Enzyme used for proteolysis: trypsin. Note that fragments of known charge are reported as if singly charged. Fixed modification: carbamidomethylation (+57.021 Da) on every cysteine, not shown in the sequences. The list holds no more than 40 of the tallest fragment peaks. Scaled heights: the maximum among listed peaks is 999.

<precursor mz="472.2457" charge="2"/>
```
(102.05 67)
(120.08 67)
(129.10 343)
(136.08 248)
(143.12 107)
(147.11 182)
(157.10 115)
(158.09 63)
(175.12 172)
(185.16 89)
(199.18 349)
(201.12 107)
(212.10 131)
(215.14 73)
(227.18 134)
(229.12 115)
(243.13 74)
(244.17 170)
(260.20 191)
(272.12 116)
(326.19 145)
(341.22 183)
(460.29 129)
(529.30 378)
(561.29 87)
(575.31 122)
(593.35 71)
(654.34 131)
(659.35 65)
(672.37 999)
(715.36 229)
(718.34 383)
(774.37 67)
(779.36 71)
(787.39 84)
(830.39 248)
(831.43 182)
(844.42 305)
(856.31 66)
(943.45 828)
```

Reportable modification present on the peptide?
No modification to report.

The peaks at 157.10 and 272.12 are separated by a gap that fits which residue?
The gap comes to 115.02. The residue that fits is aspartate (D), residue mass 115.03.

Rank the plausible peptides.
#1 VGDPDLTAR (99%)

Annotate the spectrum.
a2 = 129.10 | b2 = 157.10 | y1-17 = 158.09 | y1 = 175.12 | b3 = 272.12 | y4 = 460.29 | y5 = 575.31 | y6 = 672.37 | y7 = 787.39 | y8 = 844.42